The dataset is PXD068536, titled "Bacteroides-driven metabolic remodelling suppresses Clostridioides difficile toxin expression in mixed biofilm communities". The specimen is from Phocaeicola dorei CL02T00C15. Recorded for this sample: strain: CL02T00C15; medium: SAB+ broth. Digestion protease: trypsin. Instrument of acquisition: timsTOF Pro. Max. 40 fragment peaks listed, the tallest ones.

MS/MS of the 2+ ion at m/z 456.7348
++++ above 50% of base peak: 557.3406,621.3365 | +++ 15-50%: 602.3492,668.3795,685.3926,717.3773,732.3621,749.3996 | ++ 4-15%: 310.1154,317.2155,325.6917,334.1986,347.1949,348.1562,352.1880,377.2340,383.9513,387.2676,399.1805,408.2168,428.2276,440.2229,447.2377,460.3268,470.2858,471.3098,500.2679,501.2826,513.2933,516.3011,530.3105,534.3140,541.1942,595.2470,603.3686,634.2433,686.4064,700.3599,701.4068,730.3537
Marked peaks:
387.27	y3 +IVR
534.31	y4 +M(ox)
621.34	y5 +S
749.40	y6 +Q
557.34	y5-CH4SO
732.36	y6-NH3
348.16	int(SM(ox)I)
Call: YQSM(ox)IVR - 0.99
Mods: oxidation on M4
Calculated monoisotopic mass: 911.4535 Da
Intensity explained: 43%
Backbone bonds with an ion: 4 of 6
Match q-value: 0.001
Precursor neutral mass: 911.455 Da